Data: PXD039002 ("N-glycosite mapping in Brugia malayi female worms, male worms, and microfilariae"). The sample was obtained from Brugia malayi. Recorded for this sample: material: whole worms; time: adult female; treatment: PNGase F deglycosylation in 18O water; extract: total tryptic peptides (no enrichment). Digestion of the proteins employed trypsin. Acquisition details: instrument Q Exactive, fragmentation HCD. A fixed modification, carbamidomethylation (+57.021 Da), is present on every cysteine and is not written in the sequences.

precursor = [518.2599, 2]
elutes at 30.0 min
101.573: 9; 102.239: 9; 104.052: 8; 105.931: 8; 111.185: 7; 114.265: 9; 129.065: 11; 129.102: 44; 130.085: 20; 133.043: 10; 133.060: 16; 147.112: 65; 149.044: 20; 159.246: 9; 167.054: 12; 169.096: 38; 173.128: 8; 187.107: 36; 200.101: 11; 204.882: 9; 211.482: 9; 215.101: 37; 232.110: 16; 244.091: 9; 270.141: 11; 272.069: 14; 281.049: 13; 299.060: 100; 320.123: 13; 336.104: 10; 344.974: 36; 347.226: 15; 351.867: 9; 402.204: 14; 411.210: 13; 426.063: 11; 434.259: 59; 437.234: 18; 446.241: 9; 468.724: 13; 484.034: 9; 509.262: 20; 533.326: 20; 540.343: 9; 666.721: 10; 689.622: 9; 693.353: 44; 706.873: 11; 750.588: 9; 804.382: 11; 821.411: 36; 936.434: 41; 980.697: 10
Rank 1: VDQCVSSIK [99%]
Chemical formula: C42H74N12O16S
Calculated monoisotopic mass: 1034.5066 Da
Bond coverage: 7 of 8
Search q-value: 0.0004
Marked peaks: 147.112 = y1+, 347.226 = y3+, 434.259 = y4+, 533.326 = y5+, 693.353 = y6+, 821.411 = y7+, 411.210 = y7++, 936.434 = y8+, 468.724 = y8++, 215.101 = b2+, 129.102 = y1-H2O+, 130.085 = y1-NH3+, 804.382 = y7-NH3+, 402.204 = y7-H2O++, 187.107 = a2+, 244.091 = int. DQ, 133.043 = immonium C(cam)